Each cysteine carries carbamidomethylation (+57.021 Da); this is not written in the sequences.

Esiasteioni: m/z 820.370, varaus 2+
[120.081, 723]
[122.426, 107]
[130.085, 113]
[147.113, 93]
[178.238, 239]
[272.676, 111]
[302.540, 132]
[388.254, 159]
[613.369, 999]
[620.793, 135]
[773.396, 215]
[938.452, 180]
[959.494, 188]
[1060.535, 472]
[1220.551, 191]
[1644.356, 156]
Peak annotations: Imm-F (120.081), y(1)-NH3 (130.085), y(1) (147.113), y(3) (388.254), y(5) (613.369), y(6) (773.396), y(7) (959.494), y(8) (1060.535), y(9) (1220.551)
Leading candidate: TGFNCTWCPQIQK
Confidence in the match: 0.99
Modified residues: only the fixed ones
Molecular formula: C71H106N20O21S2
Calculated mass: 1638.7283 Da
Cleavages seen: 7 of 12
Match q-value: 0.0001
Order not fixed by the main ion series: T1-N4, P9-Q10, I11-Q12

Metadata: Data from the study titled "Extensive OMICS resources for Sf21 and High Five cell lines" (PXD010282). Species listed for the study: Spodoptera frugiperda and Trichoplusia ni. Conditions of this sample: strain: High Five; material: cells; extract: tryptic peptides, high pH reversed-phase prefractionated; method: MaxQuant Andromeda peak list, HCD FTMS. Digestion enzyme: trypsin. Multiply charged fragments may be listed at their singly charged m/z, since the data were charge-deconvoluted.